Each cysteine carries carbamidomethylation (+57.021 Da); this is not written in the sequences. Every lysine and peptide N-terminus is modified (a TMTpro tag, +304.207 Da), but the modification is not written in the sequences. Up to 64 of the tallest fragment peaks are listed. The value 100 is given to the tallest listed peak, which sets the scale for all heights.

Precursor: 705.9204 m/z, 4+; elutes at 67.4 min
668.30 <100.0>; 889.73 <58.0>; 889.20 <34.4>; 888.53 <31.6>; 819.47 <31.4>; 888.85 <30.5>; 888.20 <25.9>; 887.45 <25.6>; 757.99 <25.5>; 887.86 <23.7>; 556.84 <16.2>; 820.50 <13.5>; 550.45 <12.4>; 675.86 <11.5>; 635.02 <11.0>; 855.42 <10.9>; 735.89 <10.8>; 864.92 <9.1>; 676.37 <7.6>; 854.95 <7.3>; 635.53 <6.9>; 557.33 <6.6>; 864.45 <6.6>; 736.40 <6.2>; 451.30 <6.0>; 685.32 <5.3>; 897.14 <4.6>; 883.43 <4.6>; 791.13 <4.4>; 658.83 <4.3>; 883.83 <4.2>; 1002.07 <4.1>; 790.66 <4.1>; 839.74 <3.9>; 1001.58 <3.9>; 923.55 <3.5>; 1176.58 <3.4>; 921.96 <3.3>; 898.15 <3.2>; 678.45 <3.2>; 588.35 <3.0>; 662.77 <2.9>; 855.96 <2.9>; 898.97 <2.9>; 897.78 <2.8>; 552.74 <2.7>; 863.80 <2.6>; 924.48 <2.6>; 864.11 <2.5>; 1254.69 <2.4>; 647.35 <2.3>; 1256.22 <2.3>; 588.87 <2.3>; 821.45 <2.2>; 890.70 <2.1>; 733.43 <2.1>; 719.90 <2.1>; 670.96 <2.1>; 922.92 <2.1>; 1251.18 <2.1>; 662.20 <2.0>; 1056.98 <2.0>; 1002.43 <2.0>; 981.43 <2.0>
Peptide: FLKDNEDKVPGDVK, probability 99%
PTMs: only the fixed ones | Intensity explained: 40% | Backbone bonds with an ion: 7 of 13 | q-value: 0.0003 | Observed mass: 2819.652 Da
Interpreted peaks: 451.30: y1 | 550.45: y2 | 819.47: y5 | 675.86: y7++ | 733.43: y8++ | 855.42: y10++ | 556.84: b4++ | 735.89: b7++ | 635.02: b8+++ | 1001.58: b9++ | 668.30: b9+++ | 757.99: b12+++ | 647.35: y3-H2O | 820.50: y5 isotope

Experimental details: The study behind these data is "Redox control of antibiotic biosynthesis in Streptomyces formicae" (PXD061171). The biological source of the sample is Streptomyces formicae. Conditions of this sample: material: whole-cell biomass; medium: SFM agar; time: 5 days growth. Digestion was done with trypsin. Instrument and fragmentation method: Orbitrap Eclipse, CID. Fragment masses are of low resolution, good to about 0.5 m/z.